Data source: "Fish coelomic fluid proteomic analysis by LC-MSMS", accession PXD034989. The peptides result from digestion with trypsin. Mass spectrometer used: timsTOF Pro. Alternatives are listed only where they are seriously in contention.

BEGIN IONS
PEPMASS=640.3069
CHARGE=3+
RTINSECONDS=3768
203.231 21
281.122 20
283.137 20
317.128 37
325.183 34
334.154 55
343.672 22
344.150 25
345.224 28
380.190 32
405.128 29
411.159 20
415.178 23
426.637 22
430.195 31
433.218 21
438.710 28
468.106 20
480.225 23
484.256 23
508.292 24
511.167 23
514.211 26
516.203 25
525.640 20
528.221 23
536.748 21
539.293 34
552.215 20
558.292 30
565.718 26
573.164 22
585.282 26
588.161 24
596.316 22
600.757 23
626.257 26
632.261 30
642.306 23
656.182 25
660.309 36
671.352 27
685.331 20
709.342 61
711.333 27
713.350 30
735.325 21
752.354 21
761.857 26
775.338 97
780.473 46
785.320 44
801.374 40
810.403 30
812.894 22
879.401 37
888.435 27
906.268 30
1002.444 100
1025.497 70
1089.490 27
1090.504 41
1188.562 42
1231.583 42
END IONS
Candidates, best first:
* GGPSVWFVSNIDGTHM[+15.9949]AK (confidence 0.90)
Modifications: oxidation on M16 | Chemical formula: C85H127N23O26S | Monoisotopic mass: 1917.9043 Da | Precursor mass error: -2.8 ppm | Bond coverage: 4 of 17 | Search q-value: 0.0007
Fragment annotation: y6 at 660.309, y7 at 775.338, y10 at 1089.490, y11 at 1188.562, y5-CH4SO at 539.293, y5-H2O at 585.282, y6-CH4SO at 596.316, y6-H2O at 642.306, y10-CH4SO at 1025.497, y13-H2O++ at 752.354, b4-H2O at 281.122, b5-H2O at 380.190, internal-DGTH at 411.159, internal-SNID at 430.195, internal-VWF at 433.218